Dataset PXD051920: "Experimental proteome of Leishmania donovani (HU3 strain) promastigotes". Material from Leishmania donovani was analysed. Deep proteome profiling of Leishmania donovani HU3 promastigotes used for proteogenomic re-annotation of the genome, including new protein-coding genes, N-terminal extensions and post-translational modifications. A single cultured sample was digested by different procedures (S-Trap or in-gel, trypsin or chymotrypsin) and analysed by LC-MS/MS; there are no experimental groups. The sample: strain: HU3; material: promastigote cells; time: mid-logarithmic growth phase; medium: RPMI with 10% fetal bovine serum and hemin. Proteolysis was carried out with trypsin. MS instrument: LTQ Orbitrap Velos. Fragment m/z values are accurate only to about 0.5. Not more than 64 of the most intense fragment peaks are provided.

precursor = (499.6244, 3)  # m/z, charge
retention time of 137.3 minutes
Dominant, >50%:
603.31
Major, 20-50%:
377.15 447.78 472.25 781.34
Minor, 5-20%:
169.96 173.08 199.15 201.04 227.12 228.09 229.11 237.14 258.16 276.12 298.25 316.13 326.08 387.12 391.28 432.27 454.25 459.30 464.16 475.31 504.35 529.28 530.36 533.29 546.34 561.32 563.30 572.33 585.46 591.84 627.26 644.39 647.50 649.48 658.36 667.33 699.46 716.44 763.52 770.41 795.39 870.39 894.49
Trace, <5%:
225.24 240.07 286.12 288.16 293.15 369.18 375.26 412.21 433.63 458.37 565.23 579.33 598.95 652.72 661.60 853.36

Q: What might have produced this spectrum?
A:
* VHPGIYNLLLTEK 99%

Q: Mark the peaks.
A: 237.14 (b2) | 258.16 (y2-H2O) | 276.12 (y2) | 316.13 (b3-H2O) | 377.15 (y3) | 391.28 (b4 or b7^2) | 447.78 (b8^2) | 472.25 (y4-H2O) | 504.35 (b5 or b9^2) | 561.32 (b10^2) | 603.31 (y5) | 667.33 (b6) | 716.44 (y6) | 781.34 (b7) | 894.49 (b8)

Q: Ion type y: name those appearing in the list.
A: y2, y3, y5 and y6.

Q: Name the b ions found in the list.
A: b2, b6, b7, b8 and b10.

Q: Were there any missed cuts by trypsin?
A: No.

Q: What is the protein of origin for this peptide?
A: Hypothetical_protein_conserved (CGC20_5990, A0A504X4V3), residues 341 to 353 (shared; other genes: 2).